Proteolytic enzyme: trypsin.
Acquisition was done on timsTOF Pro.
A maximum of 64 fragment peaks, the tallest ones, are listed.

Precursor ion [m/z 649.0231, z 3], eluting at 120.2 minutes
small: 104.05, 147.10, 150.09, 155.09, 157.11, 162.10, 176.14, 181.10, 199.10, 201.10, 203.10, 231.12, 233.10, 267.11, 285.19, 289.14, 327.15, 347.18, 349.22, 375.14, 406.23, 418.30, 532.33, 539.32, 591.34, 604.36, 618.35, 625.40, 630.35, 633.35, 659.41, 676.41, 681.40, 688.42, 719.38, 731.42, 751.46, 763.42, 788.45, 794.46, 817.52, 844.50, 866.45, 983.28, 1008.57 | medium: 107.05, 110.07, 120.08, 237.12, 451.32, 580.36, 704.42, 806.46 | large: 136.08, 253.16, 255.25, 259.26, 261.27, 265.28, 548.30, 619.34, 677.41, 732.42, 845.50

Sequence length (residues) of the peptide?
The peptide is 12 residues long.

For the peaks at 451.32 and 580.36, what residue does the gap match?
Taking the difference yields 129.04, in agreement with glutamate (E), residue mass 129.04.

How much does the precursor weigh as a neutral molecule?
1944.047 Da; that is (m/z − 1.00728) times 3.

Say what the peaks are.
451.32 y1+ +K[+304.2071], 580.36 y2+ +E, 677.41 y3+ +P, 806.46 y4+ +E, 548.30 b3+ +[+304.2071]-AGD, 619.34 b4+ +A, 732.42 b5+ +L, 845.50 b6+ +I, 1008.57 b7+ +Y, 788.45 y4-H2O+, 591.34 a4+, 704.42 a5+, 104.05 immonium M, 136.08 immonium Y

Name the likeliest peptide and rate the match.
[+304.2071]-AGDALIYMEPEK[+304.2071]
Assignment confidence: near certain
Runners-up: none in contention